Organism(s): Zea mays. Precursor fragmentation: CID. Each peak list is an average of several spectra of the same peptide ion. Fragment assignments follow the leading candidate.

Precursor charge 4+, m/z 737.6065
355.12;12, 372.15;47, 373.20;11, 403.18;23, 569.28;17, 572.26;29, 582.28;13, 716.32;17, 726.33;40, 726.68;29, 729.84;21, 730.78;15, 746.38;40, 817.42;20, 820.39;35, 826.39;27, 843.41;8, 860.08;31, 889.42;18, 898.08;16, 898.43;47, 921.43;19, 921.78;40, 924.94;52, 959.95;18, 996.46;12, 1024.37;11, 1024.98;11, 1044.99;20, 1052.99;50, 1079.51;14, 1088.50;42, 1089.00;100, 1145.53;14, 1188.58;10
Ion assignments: b4-NH3 at 355.12 | b4 at 372.15 | internal TSIA at 373.20 | internal DVTS at 403.18 | b6 at 572.26 | y6 at 746.38 | y7 at 817.42 | y23 3+ at 826.39 | b9 at 843.41 | y26 3+ at 921.43 | y26 3+ iso1 at 921.78 | y17 2+ at 959.95 | y19 2+ at 1052.99 | y20-H2O 2+ at 1079.51 | y20 2+ at 1088.50 | y20 2+ iso1 at 1089.00
Candidate: NAADVTSIAGEAASQNHNHELAPIDHHK (prob. 0.90)
Molecular formula: C123H191N41O44
Calculated monoisotopic mass: 2946.3969 Da
Share of listed intensity explained: 54%
Bonds covered: 9 of 27